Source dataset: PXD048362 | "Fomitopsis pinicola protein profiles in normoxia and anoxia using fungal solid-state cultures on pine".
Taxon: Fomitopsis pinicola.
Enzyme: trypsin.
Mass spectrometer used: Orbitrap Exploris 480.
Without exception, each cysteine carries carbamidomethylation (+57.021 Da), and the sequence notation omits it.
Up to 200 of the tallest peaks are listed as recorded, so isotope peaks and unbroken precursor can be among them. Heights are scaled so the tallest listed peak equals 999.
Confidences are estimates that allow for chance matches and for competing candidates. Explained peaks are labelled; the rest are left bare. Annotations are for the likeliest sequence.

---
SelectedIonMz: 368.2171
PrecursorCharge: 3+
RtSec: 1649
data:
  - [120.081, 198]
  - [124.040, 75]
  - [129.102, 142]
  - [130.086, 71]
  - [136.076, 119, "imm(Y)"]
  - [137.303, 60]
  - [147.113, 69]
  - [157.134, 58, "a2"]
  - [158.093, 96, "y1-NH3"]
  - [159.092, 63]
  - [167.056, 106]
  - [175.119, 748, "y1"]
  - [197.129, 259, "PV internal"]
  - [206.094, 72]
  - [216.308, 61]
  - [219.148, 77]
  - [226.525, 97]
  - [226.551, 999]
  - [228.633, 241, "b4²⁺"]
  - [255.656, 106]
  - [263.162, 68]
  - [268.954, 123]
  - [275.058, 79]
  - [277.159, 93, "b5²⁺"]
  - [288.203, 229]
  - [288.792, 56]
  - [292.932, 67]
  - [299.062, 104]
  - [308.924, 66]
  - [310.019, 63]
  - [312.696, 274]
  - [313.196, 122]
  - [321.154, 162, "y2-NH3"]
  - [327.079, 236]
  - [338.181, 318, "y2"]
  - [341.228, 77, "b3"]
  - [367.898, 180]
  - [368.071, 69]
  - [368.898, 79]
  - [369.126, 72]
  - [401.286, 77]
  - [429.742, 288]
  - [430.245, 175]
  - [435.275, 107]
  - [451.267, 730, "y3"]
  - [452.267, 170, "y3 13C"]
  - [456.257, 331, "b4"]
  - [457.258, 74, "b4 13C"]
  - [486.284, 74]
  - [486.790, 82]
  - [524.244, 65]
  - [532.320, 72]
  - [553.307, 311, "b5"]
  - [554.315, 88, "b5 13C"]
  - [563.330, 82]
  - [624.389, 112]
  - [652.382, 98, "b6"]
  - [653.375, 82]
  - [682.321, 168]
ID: ALRDPVIYR
Confidence in the match: very strong
Modifications: none | Elemental formula: C50H83N15O13 | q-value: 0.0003 | Measured neutral mass: 1101.629 Da | Residues whose order the peaks leave open: A1-R3